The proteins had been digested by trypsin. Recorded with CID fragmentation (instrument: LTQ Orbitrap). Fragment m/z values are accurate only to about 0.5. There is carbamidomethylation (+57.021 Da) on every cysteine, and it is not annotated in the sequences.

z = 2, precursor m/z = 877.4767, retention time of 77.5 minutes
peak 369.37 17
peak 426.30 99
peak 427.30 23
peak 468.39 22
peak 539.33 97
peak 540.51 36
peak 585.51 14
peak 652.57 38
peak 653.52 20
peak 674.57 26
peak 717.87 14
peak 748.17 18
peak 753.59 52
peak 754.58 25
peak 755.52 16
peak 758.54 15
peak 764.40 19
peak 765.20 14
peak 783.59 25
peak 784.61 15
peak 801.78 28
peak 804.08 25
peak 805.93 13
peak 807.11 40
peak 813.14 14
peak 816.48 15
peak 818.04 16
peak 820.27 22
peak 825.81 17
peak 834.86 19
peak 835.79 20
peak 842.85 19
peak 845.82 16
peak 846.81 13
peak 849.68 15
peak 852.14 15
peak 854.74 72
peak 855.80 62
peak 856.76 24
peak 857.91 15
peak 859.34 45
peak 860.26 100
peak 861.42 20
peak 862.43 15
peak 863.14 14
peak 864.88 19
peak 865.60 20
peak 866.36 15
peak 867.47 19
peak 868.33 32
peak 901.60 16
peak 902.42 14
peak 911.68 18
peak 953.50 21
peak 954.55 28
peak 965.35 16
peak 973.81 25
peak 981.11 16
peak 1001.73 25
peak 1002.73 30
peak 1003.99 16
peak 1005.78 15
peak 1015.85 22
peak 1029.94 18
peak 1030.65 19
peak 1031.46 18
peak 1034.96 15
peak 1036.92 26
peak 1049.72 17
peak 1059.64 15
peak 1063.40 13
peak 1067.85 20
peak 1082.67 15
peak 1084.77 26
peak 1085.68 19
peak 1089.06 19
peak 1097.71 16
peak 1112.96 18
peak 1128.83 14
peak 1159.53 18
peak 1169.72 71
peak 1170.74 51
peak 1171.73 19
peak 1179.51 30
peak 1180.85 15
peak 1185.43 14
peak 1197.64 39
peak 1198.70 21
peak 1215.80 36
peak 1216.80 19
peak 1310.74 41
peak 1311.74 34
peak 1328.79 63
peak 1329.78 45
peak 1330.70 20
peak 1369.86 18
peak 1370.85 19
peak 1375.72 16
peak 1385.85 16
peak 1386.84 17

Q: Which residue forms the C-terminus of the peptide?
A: That is histidine (H).

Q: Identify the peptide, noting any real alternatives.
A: VADVSISEVTTLLGNVH (prob. 0.99)

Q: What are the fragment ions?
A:
ion	m/z
y3	369.37
y4	426.30
y4 isotope	427.30
y5	539.33
y5 isotope	540.51
b6	585.51
y6	652.57
y6 isotope	653.52
y7	753.59
y7 isotope	754.58
b8-18 or y15-18^2+	783.59
y8	854.74
parent-18^2+	868.33
y9	953.50
b10	1001.73
y10	1082.67
b11-18	1084.77
b11-18 isotope	1085.68
y11	1169.72
y11 isotope	1170.74
b12	1215.80
b12 isotope	1216.80
b13	1328.79
b13 isotope	1329.78
y13	1369.86
y13 isotope	1370.85
b14	1385.85
b14 isotope	1386.84

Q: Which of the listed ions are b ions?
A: b6, b10, b12, b13 and b14.

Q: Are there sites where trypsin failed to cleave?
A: Count: 0.